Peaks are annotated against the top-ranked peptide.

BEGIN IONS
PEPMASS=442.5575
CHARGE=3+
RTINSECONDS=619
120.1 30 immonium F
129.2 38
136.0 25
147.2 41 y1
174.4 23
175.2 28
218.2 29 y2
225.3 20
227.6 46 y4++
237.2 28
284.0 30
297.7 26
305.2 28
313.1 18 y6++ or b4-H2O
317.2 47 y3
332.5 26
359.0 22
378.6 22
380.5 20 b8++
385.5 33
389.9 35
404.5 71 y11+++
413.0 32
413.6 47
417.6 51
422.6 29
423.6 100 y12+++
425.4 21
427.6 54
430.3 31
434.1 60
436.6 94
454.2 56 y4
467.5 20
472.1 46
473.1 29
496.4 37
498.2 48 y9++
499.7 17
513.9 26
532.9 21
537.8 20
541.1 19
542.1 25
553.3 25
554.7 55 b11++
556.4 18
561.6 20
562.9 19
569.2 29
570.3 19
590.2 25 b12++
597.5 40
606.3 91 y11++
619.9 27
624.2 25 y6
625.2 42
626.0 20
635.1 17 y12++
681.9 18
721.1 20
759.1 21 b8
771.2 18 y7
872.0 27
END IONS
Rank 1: GGSEHSFGIHVAK
Certainty: 99%
Modifications: none | Elemental formula: C58H88N18O18 | Monoisotopic mass: 1324.6524 Da | Error: -1.3 ppm | Cleavages seen: 10 of 12 | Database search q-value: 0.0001

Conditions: The proteins underwent trypsin digestion. Instrument = Orbitrap Fusion Lumos; fragmentation = HCD. The fragment scans are low resolution (about ±0.5 m/z).